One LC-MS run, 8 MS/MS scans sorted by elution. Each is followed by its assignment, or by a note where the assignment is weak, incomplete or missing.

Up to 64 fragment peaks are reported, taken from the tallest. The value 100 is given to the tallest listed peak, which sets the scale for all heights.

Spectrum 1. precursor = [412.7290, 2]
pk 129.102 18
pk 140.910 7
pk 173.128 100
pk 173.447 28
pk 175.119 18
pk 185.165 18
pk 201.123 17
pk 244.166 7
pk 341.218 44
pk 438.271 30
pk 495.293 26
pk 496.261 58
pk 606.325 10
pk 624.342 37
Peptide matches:
- TVEGPPPK 0.99
Modified residues: none | Elemental formula: C37H61N9O12 | Bond coverage: 5 of 7
Marked peaks: 244.166 -> y2 | 341.218 -> y3 | 438.271 -> y4 | 495.293 -> y5 | 201.123 -> b2 | 129.102 -> y1-H2O | 606.325 -> y6-H2O | 173.128 -> a2

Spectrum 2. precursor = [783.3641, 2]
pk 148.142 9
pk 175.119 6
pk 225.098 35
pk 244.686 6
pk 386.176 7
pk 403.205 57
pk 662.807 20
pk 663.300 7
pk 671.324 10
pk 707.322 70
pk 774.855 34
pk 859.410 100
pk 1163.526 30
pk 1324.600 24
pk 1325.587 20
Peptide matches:
- SHPNRDPMIDNNR 0.85
- something unlisted 0.15
Modified residues: none | Elemental formula: C62H100N24O22S | Bond coverage: 4 of 12
Marked peaks: 175.119 -> y1 | 403.205 -> y3 | 859.410 -> y7 | 671.324 -> y11^2 | 225.098 -> b2 | 707.322 -> b6 | 1163.526 -> b10 | 386.176 -> y3-NH3 | 1324.600 -> y11-NH3 | 662.807 -> y11-NH3^2 | 774.855 -> p-NH3^2

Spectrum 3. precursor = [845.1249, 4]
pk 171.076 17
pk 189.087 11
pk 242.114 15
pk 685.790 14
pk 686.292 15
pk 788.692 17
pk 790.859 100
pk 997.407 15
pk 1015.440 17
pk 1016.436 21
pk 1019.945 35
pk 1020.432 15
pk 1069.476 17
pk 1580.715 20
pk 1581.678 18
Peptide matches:
- STAN[+0.9840]GPDKNEPEVEAEQPLC[+57.0215]SSQSQC[+57.0215]KEEK 0.45
- STANGPDKN[+0.9840]EPEVEAEQPLC[+57.0215]SSQSQC[+57.0215]KEEK 0.10
- something unlisted 0.45
These differ only in where the modification sits.
Marked peaks for the leading candidate: 685.790 -> y11^2 | 1580.715 -> y13 | 790.859 -> y13^2 | 189.087 -> b2 | 1015.440 -> b10 | 171.076 -> b2-H2O | 242.114 -> b3-H2O | 997.407 -> b10-H2O | 686.292 -> y11^2 13C | 1016.436 -> b10 13C

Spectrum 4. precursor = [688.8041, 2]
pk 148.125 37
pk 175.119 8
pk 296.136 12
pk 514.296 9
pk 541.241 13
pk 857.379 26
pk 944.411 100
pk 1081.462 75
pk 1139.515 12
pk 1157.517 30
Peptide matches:
- TGHHSSMFWMR 0.90
Modified residues: none | Elemental formula: C60H85N19O15S2 | Bond coverage: 4 of 10
Marked peaks: 175.119 -> y1 | 857.379 -> y6 | 944.411 -> y7 | 1081.462 -> y8 | 541.241 -> y8^2 | 296.136 -> b3

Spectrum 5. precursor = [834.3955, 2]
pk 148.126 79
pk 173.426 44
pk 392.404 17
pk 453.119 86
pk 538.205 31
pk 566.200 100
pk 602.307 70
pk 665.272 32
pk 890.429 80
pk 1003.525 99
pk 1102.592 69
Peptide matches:
- C[+39.9949]HGDIVIC[+57.0215]KPAVC[+57.0215]R 0.35
- something unlisted 0.65
Marked peaks: 602.307 -> y5 | 890.429 -> y7 | 1003.525 -> y8 | 1102.592 -> y9 | 453.119 -> b4 | 566.200 -> b5 | 665.272 -> b6 | 538.205 -> a5

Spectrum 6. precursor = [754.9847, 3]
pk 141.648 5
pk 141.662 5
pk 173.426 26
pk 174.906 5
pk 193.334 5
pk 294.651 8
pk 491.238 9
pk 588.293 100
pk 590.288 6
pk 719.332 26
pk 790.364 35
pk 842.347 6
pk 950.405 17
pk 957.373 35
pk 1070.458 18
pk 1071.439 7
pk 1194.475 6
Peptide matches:
- LN[+0.9840]STHC[+57.0215]QDINEC[+57.0215]AMPGVC[+57.0215]R 0.70
- LNSTHC[+57.0215]Q[+0.9840]DINEC[+57.0215]AMPGVC[+57.0215]R 0.15
- something unlisted 0.15
These differ only in where the modification sits.
Marked peaks for the leading candidate: 491.238 -> y4 | 588.293 -> y5 | 294.651 -> y5^2 | 719.332 -> y6 | 790.364 -> y7 | 950.405 -> y8 | 842.347 -> b7 | 957.373 -> b8 | 1070.458 -> b9

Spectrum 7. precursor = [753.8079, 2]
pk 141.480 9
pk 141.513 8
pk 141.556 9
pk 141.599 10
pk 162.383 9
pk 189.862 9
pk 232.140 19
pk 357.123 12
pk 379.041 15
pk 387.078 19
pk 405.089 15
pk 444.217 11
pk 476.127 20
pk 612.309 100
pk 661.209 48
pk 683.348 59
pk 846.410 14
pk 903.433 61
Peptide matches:
- C[+39.9949]TC[+57.0215]AQGYAPAPDGR 0.75
- something unlisted 0.25
Marked peaks: 232.140 -> y2 | 444.217 -> y4 | 612.309 -> y6 | 683.348 -> y7 | 846.410 -> y8 | 903.433 -> y9 | 405.089 -> b3 | 476.127 -> b4 | 661.209 -> b6 | 387.078 -> b3-H2O

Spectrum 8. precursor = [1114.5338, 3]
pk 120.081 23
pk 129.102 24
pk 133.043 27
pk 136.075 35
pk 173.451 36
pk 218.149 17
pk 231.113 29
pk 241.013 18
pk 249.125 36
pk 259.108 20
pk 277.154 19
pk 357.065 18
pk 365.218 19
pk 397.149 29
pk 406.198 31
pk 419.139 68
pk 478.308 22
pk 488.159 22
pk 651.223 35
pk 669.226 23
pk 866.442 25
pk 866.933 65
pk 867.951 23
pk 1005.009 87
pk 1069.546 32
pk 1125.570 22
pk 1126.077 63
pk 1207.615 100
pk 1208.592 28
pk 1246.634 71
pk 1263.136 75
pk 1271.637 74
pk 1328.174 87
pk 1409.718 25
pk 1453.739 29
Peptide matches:
- EFC[+57.0215]SYLQYLEYLSQN[+0.9840]RPPPNAYELFAK 0.40
- EFC[+57.0215]SYLQYLEYLSQNRPPPN[+0.9840]AYELFAK 0.30
- EFC[+57.0215]SYLQYLEYLSQ[+0.9840]NRPPPNAYELFAK 0.15
- something unlisted 0.15
These differ only in where the modification sits.
Marked peaks for the leading candidate: 218.149 -> y2 | 365.218 -> y3 | 478.308 -> y4 | 1246.634 -> y11 | 866.933 -> y15^2 | 1005.009 -> y17^2 | 1069.546 -> y18^2 | 1126.077 -> y19^2 | 1207.615 -> y20^2 | 1271.637 -> y21^2 | 1328.174 -> y22^2 | 1409.718 -> y23^2 | 129.102 -> y1-H2O | 1263.136 -> y21-NH3^2 | 259.108 -> b2-H2O | 419.139 -> b3-H2O | 669.226 -> b5-H2O | 249.125 -> a2 | 277.154 -> internal-YL | 406.198 -> internal-YLE | 120.081 -> immonium F | 133.043 -> immonium C(cam) | 136.075 -> immonium Y

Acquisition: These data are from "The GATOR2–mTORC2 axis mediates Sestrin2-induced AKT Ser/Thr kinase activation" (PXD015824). The sample derives from Homo sapiens. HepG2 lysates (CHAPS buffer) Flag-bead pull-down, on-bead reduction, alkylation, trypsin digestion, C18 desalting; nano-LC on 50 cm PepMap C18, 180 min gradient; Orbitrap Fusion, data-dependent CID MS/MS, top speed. The sample: strain: HepG2; material: cell lysate; extract: anti-Flag pull-down; time: 24 h after adenovirus. enzyme=trypsin. The mass spectrometer used was Orbitrap Fusion, with HCD as the fragmentation method.